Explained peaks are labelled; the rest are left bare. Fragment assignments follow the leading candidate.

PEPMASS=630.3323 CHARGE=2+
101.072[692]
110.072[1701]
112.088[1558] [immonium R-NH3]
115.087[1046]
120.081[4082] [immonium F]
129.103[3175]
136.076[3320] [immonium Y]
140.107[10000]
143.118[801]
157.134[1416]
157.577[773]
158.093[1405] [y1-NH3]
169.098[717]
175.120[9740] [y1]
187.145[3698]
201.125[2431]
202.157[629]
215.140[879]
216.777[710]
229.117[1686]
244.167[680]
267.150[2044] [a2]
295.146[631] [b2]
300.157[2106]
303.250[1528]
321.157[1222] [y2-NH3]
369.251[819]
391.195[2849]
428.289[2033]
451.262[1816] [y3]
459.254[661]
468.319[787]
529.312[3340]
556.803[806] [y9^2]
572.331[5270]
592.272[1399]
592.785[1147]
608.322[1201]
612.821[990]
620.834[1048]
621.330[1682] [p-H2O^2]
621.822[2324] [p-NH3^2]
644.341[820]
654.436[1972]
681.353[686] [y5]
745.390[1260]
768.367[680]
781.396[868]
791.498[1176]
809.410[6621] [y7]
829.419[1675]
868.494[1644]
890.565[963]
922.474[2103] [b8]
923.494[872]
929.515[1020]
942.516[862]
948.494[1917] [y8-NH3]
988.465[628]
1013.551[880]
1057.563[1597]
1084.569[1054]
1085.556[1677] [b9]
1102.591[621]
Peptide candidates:
1) FFRGATELYR (prob. 0.99)
Chemical formula: C59H86N16O15
Calculated monoisotopic mass: 1258.6459 Da
Share of listed intensity explained: 37%
Cleavages seen: 7 of 9
Neutral mass: 1258.650 Da
Order taken from the database: G4-A5, T6-E7
Another precursor seems to contribute: DLALAIRDSER (2+, m/z 629.84): b2 229.12, b3 300.16, y3 391.20, b8 868.49, b10 1084.57

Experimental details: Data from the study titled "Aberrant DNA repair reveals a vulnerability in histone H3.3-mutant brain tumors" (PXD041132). Material from Homo sapiens was analysed. Conditions of this sample: strain: U2OS; material: cells (histone gel bands from total extract). The protease used was trypsin. Instrument: Q Exactive HF (fragmentation by HCD).